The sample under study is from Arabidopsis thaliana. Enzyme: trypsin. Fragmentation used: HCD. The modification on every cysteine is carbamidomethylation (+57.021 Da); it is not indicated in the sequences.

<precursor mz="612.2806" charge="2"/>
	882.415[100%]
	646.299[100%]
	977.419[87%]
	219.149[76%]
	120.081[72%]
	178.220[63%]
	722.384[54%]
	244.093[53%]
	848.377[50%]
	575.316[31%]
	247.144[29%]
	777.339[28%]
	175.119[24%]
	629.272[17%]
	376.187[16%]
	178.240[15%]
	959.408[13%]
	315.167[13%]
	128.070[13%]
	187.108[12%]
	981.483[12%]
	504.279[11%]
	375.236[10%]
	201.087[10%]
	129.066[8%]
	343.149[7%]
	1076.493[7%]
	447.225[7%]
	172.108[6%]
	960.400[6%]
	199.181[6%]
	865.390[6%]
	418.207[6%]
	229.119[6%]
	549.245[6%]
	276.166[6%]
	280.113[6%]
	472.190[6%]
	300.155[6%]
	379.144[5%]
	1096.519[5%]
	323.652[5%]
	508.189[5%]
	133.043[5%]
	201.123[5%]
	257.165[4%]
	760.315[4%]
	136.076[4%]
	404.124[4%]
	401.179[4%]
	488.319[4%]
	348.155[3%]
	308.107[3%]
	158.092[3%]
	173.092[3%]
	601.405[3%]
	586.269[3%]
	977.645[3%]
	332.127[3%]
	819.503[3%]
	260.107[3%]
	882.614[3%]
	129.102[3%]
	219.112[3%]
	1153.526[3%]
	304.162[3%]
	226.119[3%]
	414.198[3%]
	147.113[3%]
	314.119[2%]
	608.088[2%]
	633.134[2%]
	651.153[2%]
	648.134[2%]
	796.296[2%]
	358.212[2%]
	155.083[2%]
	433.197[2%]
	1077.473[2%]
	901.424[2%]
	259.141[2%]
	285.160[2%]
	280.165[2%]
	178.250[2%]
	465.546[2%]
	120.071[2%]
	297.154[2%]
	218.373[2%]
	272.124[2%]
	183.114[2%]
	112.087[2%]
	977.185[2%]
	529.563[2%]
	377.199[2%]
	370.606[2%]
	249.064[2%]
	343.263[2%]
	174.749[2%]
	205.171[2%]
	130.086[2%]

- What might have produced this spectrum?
  FVEAMPMNER
Posterior probability: 0.99

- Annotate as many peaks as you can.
  646.299 is y5 | 977.419 is y8 | 219.149 is a2 | 120.081 is imm F | 244.093 is internal NE | 848.377 is y7 | 247.144 is b2 | 777.339 is y6 | 175.119 is y1 | 629.272 is y5-NH3 | 376.187 is b3 | 959.408 is y8-H2O | 201.087 is internal EA | 1076.493 is y9 | 447.225 is b4 | 960.400 is y8-NH3 | 418.207 is y3 | 229.119 is internal VE | 549.245 is y4 | 472.190 is internal PMNE | 300.155 is internal VEA | 323.652 is y5^2+ | 201.123 is internal VE-CO | 760.315 is y6-NH3 | 401.179 is y3-NH3 | 158.092 is y1-NH3 | 173.092 is internal EA-CO | 332.127 is internal EAM | 304.162 is y2 | 314.119 is internal EAM-H2O | 112.087 is imm R-NH3

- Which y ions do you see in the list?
  y1, y2, y3, y4, y5, y6, y7, y8 and y9.

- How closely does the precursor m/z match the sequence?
  Expected m/z 612.2810; deviation -0.7 ppm.